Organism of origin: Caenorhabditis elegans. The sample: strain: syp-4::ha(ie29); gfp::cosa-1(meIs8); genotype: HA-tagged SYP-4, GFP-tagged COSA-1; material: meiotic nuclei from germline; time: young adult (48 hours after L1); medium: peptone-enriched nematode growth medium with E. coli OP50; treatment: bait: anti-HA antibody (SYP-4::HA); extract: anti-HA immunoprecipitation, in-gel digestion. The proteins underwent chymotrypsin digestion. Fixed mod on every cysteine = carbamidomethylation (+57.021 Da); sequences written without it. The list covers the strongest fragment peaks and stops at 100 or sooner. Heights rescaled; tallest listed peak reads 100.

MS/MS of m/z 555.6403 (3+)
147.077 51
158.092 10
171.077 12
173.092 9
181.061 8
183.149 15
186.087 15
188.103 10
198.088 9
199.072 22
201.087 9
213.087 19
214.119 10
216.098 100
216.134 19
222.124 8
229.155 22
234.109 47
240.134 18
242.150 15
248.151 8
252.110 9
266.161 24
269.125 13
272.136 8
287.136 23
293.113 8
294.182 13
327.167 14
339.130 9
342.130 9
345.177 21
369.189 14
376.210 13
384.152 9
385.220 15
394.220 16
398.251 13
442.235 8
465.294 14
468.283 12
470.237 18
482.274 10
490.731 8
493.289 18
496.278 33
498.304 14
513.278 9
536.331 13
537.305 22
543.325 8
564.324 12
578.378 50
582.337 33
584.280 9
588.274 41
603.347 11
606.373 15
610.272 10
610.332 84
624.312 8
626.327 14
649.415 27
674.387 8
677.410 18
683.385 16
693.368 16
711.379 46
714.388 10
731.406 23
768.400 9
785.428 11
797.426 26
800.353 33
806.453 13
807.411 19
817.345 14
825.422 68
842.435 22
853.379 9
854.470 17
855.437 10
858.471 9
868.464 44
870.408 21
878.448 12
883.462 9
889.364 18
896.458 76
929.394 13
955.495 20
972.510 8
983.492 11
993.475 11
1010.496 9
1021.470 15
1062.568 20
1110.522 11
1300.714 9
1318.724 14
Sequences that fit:
1) HKQVLAEQGAKQISQ (prob. 99%)
Precursor mass error: -0.9 ppm; Explained intensity: 28%; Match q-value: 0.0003; Source protein: NADH dehydrogenase [ubiquinone] flavoprotein 1, mitochondrial (nuo-1, Q17880); Observed mass: 1663.899 Da; Stretches of unproven order: H1-K2, K11-Q12
What each peak is: 147.077 is y(1); 216.098 is y(2)-18; 234.109 is y(2); 248.151 is b(2)-18; 266.161 is b(2); 376.210 is b(3)-18; 385.220 is internal QGAK; 394.220 is b(3); 465.294 is a(4); 493.289 is b(4); 578.378 is a(5); 603.347 is y(5); 606.373 is b(5); 649.415 is a(6); 674.387 is y(6); 677.410 is b(6); 731.406 is y(7); 806.453 is b(7); 842.435 is y(8)-17; 1062.568 is b(10); 1300.714 is b(12)-18; 1318.724 is b(12)